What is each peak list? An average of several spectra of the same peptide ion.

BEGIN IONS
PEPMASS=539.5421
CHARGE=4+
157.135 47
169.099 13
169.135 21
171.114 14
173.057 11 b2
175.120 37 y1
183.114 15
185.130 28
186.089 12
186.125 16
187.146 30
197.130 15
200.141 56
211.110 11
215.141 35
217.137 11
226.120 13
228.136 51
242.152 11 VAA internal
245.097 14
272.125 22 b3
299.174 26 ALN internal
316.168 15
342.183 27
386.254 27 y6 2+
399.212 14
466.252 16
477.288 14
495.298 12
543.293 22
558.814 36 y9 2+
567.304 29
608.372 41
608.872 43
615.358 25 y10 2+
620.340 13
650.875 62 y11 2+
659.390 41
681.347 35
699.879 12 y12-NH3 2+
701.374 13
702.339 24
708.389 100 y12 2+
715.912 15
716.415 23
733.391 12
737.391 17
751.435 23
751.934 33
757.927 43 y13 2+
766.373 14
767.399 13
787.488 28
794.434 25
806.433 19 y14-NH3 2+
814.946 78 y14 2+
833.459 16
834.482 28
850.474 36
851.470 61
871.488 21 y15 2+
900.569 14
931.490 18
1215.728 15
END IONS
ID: GDVAALNVDALTEN(deam)QKALRR
Chance of being right: 99%
Mods: deamidation on N14
Backbone bonds with an ion: 11 of 19
Protein's organism: Escherichia coli

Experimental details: The biological source of the sample is Escherichia coli. Precursor fragmentation: HCD.